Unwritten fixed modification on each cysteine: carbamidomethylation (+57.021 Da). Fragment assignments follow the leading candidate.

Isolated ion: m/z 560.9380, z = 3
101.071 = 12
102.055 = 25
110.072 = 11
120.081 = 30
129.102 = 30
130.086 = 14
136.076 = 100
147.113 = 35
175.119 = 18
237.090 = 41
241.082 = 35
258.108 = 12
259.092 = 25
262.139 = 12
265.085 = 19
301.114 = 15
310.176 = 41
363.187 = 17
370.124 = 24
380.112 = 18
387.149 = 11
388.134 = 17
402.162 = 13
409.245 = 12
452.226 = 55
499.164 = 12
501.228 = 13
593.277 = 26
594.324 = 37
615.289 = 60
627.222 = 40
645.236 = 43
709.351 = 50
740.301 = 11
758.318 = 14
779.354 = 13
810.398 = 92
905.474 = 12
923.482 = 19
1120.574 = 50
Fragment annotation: 136.076 [immonium Y] | 810.398 [y7+] | 709.351 [y6+] | 645.236 [b5+] | 310.176 [y2+] | 627.222 [b5-H2O+] | 594.324 [y5+] | 241.082 [b2-NH3+] | 147.113 [y1+] | 129.102 [y1-H2O+] | 102.055 [immonium E] | 259.092 [EE internal] | 370.124 [b3-NH3+] | 923.482 [y8+] | 388.134 [EEE internal] | 301.114 [DGQ internal] | 758.318 [b6+] | 130.086 [y1-NH3+] | 402.162 [TDGQ internal] | 499.164 [b4-NH3+] | 409.245 [y3+] | 258.108 [b2+] | 101.071 [a1+] | 905.474 [y8-H2O+] | 387.149 [b3+]
Hits: {"QEEEEILTDGQVYK": "secure"}
Formula: C72H113N17O29
Precursor mass error: +1.9 ppm
Intensity explained: 65%
Bonds covered: 10 of 13

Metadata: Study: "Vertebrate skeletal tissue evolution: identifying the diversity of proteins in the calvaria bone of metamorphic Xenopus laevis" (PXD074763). The biological source of the sample is Xenopus laevis. Sample details: material: calvaria bone (frontoparietal); time: stage NF60 (metamorphic tadpole). Peptides were generated by digestion with trypsin. Spectra from Q Exactive HF-X. Processing: isotope clusters collapsed and converted to charge 1; other peaks left as measured.